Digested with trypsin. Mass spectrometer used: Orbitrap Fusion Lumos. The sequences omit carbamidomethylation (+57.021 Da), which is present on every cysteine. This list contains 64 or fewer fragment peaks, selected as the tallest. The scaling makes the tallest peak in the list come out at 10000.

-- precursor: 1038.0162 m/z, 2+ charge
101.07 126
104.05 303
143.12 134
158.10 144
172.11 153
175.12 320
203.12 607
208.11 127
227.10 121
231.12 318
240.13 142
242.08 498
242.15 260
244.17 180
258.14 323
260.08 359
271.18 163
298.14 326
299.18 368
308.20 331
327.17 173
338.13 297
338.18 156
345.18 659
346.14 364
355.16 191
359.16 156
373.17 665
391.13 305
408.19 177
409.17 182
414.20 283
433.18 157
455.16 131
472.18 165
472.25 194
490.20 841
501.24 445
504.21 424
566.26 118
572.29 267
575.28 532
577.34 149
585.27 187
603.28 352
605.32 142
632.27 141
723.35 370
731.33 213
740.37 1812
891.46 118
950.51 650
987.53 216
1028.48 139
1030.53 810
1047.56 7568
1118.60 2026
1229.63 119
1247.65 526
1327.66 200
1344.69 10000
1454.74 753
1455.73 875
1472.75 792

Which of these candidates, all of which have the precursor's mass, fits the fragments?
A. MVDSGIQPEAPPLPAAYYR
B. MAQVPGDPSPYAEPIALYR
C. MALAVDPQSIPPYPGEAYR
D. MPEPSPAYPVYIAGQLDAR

A. How many b and y ions match? 18 for A, 2 for B, 2 for C and 1 for D.

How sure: 0.99
Peak assignments:
- immonium Q, 101.07
- immonium M, 104.05
- y1, 175.12
- a2, 203.12
- int(PE), 227.10
- b2, 231.12
- int(PAA), 240.13
- int(IQ), 242.15
- int(SGI), 258.14
- int(PEA), 298.14
- int(PPL), 308.20
- y2, 338.18
- b3, 346.14
- int(QPE), 355.16
- int(DSGI), 373.17
- b4, 433.18
- b5-18, 472.18
- b5, 490.20
- y3, 501.24
- int(PAAYY), 566.26
- y4, 572.29
- a6, 575.28
- b6-18, 585.27
- b6, 603.28
- int(PEAPPL), 605.32
- y6-17, 723.35
- b7, 731.33
- y6, 740.37
- y8, 950.51
- b10, 1028.48
- y9-17, 1030.53
- y9, 1047.56
- y10, 1118.60
- y11-18, 1229.63
- y11, 1247.65
- y12-17, 1327.66
- y12, 1344.69
- y13-18, 1454.74
- y13-17, 1455.73
- y13, 1472.75